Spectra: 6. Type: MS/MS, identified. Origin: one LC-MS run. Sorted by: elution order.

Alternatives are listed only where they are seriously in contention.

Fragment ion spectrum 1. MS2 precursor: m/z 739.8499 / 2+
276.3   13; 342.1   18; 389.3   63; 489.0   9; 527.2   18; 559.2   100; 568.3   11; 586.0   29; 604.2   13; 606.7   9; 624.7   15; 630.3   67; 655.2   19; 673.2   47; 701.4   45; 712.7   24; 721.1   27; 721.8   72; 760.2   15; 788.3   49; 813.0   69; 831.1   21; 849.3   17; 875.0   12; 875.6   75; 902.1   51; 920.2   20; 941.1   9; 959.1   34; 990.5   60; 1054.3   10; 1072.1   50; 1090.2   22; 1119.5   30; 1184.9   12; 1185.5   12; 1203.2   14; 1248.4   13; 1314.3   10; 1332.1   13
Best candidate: ETEEDSSAAGLLEK (firm)
Interpreted peaks:
276.3   13 [y2]; 342.1   18 [b3-18]; 389.3   63 [y3]; 489.0   9 [b4]; 527.2   18 [?]; 559.2   100 [y5]; 568.3   11 [?]; 586.0   29 [b5-18]; 604.2   13 [b5]; 606.7   9 [?]; 624.7   15 [y12^2+]; 630.3   67 [y6]; 655.2   19 [?]; 673.2   47 [b6-18]; 701.4   45 [y7]; 712.7   24 [?]; 721.1   27 [?]; 721.8   72 [?]; 760.2   15 [b7-18]; 788.3   49 [y8]; 813.0   69 [?]; 831.1   21 [b8-18]; 849.3   17 [b8]; 875.0   12 [?]; 875.6   75 [y9]; 902.1   51 [?]; 920.2   20 [b9]; 941.1   9 [?]; 959.1   34 [?]; 990.5   60 [y10]; 1054.3   10 [?]; 1072.1   50 [?]; 1090.2   22 [b11]; 1119.5   30 [y11]; 1184.9   12 [?]; 1185.5   12 [b12-18]; 1203.2   14 [b12]; 1248.4   13 [y12]; 1314.3   10 [?]; 1332.1   13 [?]

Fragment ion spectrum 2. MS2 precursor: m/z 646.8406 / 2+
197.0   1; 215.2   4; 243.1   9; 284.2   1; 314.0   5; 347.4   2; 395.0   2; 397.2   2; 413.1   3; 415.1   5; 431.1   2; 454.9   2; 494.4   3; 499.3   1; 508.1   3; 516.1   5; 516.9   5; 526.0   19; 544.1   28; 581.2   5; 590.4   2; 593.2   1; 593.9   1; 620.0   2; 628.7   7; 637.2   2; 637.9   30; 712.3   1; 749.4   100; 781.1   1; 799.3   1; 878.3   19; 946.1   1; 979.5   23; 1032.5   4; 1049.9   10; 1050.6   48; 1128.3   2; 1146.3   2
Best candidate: IEATEPASFTVK (firm)
Interpreted peaks:
197.0   1 [?]; 215.2   4 [a2]; 243.1   9 [b2]; 284.2   1 [?]; 314.0   5 [b3]; 347.4   2 [?]; 395.0   2 [?]; 397.2   2 [b4-18]; 413.1   3 [?]; 415.1   5 [b4]; 431.1   2 [?]; 454.9   2 [?]; 494.4   3 [y4]; 499.3   1 [?]; 508.1   3 [?]; 516.1   5 [a5]; 516.9   5 [?]; 526.0   19 [y10^2+ or b5-18]; 544.1   28 [b5]; 581.2   5 [y5]; 590.4   2 [y11^2+]; 593.2   1 [?]; 593.9   1 [?]; 620.0   2 [?]; 628.7   7 [?]; 637.2   2 [?]; 637.9   30 [precursor-18^2+]; 712.3   1 [b7]; 749.4   100 [y7]; 781.1   1 [?]; 799.3   1 [b8]; 878.3   19 [y8]; 946.1   1 [?]; 979.5   23 [y9]; 1032.5   4 [y10-18]; 1049.9   10 [?]; 1050.6   48 [y10]; 1128.3   2 [b11-18]; 1146.3   2 [b11]

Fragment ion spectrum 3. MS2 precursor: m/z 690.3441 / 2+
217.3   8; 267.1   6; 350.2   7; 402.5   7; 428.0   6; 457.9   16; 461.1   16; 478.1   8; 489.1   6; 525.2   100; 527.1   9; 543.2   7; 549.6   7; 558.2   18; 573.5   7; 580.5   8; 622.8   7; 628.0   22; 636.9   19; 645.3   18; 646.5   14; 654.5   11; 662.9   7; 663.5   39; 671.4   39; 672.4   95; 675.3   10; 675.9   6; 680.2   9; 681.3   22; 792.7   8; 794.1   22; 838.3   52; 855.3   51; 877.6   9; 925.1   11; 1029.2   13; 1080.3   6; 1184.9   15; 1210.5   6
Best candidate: WLTANLGVSSSSSA (good)
Interpreted peaks:
217.3   8 [?]; 267.1   6 [?]; 350.2   7 [?]; 402.5   7 [?]; 428.0   6 [?]; 457.9   16 [?]; 461.1   16 [?]; 478.1   8 [?]; 489.1   6 [?]; 525.2   100 [y6]; 527.1   9 [?]; 543.2   7 [?]; 549.6   7 [?]; 558.2   18 [a5]; 573.5   7 [?]; 580.5   8 [?]; 622.8   7 [?]; 628.0   22 [?]; 636.9   19 [?]; 645.3   18 [?]; 646.5   14 [?]; 654.5   11 [?]; 662.9   7 [y8-18]; 663.5   39 [?]; 671.4   39 [?]; 672.4   95 [?]; 675.3   10 [?]; 675.9   6 [?]; 680.2   9 [?]; 681.3   22 [?]; 792.7   8 [?]; 794.1   22 [y9]; 838.3   52 [b8-17]; 855.3   51 [b8]; 877.6   9 [?]; 925.1   11 [?]; 1029.2   13 [b10]; 1080.3   6 [y12]; 1184.9   15 [?]; 1210.5   6 [?]

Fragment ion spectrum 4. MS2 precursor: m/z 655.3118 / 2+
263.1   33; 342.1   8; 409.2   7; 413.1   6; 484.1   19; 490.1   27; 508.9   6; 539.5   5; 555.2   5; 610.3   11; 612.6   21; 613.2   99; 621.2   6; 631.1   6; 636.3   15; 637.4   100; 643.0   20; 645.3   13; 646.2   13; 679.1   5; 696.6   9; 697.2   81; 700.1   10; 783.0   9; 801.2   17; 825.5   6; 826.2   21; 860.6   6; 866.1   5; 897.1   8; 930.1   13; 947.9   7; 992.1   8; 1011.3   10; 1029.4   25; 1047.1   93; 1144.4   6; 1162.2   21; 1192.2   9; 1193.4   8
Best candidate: AIDLAESTFVDE (firm)
Interpreted peaks:
263.1   33 [y2]; 342.1   8 [?]; 409.2   7 [?]; 413.1   6 [b4]; 484.1   19 [b5]; 490.1   27 [?]; 508.9   6 [y4]; 539.5   5 [?]; 555.2   5 [?]; 610.3   11 [y5]; 612.6   21 [?]; 613.2   99 [b6]; 621.2   6 [?]; 631.1   6 [?]; 636.3   15 [?]; 637.4   100 [?]; 643.0   20 [?]; 645.3   13 [?]; 646.2   13 [?]; 679.1   5 [y6-18]; 696.6   9 [?]; 697.2   81 [y6]; 700.1   10 [b7]; 783.0   9 [?]; 801.2   17 [b8]; 825.5   6 [?]; 826.2   21 [y7]; 860.6   6 [?]; 866.1   5 [?]; 897.1   8 [y8]; 930.1   13 [?]; 947.9   7 [?]; 992.1   8 [y9-18]; 1011.3   10 [?]; 1029.4   25 [b10-18]; 1047.1   93 [?]; 1144.4   6 [b11-18]; 1162.2   21 [?]; 1192.2   9 [?]; 1193.4   8 [?]

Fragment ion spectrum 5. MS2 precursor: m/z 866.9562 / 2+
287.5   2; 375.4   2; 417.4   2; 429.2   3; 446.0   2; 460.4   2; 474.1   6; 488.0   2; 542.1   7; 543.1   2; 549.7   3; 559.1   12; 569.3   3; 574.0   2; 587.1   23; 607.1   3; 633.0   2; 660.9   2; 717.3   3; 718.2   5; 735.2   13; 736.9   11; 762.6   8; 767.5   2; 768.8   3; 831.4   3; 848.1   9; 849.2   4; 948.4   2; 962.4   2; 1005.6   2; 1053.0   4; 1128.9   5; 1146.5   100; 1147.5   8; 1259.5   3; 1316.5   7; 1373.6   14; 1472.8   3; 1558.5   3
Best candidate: IFVGGLPSSLTEDELR (firm)
Interpreted peaks:
287.5   2 [?]; 375.4   2 [?]; 417.4   2 [?]; 429.2   3 [?]; 446.0   2 [a5]; 460.4   2 [?]; 474.1   6 [b5]; 488.0   2 [?]; 542.1   7 [?]; 543.1   2 [?]; 549.7   3 [?]; 559.1   12 [a6]; 569.3   3 [b6-18]; 574.0   2 [y10^2+]; 587.1   23 [b6]; 607.1   3 [?]; 633.0   2 [?]; 660.9   2 [?]; 717.3   3 [?]; 718.2   5 [?]; 735.2   13 [?]; 736.9   11 [y14^2+]; 762.6   8 [y6]; 767.5   2 [?]; 768.8   3 [?]; 831.4   3 [?]; 848.1   9 [?]; 849.2   4 [?]; 948.4   2 [?]; 962.4   2 [y8]; 1005.6   2 [?]; 1053.0   4 [?]; 1128.9   5 [?]; 1146.5   100 [y10]; 1147.5   8 [y10 M+1]; 1259.5   3 [y11]; 1316.5   7 [?]; 1373.6   14 [y13]; 1472.8   3 [y14]; 1558.5   3 [b15]

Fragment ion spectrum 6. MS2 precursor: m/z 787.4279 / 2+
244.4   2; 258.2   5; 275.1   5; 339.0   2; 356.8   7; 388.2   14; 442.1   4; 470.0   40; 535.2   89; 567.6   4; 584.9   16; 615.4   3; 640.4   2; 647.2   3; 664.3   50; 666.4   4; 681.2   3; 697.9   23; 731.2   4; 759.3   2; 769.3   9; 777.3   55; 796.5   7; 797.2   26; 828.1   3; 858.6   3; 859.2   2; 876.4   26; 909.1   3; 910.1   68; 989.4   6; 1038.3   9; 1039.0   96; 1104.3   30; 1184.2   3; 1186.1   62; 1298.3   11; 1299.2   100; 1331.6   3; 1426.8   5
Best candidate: [+42.0106]-AENIDLVLEFLQK (firm)
Interpreted peaks:
244.4   2 [?]; 258.2   5 [?]; 275.1   5 [y2]; 339.0   2 [b3-18]; 356.8   7 [b3]; 388.2   14 [y3]; 442.1   4 [a4]; 470.0   40 [b4]; 535.2   89 [y4]; 567.6   4 [?]; 584.9   16 [b5]; 615.4   3 [?]; 640.4   2 [?]; 647.2   3 [y5-17]; 664.3   50 [y5]; 666.4   4 [y11^2+]; 681.2   3 [b6-17]; 697.9   23 [b6]; 731.2   4 [?]; 759.3   2 [y6-18]; 769.3   9 [a7]; 777.3   55 [y6]; 796.5   7 [?]; 797.2   26 [b7]; 828.1   3 [?]; 858.6   3 [?]; 859.2   2 [y7-17]; 876.4   26 [y7]; 909.1   3 [?]; 910.1   68 [b8]; 989.4   6 [y8]; 1038.3   9 [?]; 1039.0   96 [?]; 1104.3   30 [y9]; 1184.2   3 [?]; 1186.1   62 [b10]; 1298.3   11 [?]; 1299.2   100 [?]; 1331.6   3 [y11]; 1426.8   5 [?]

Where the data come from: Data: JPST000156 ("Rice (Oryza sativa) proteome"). Taxon: Oryza sativa. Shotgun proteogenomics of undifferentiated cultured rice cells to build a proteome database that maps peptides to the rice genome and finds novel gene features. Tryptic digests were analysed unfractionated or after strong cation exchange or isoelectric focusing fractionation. The sample: material: undifferentiated cultured cells; extract: tryptic digest; fraction: SCX flow-through. enzyme=trypsin. Acquisition details: instrument LTQ Orbitrap, fragmentation CID. Expect fragment mass errors of up to 0.5 m/z.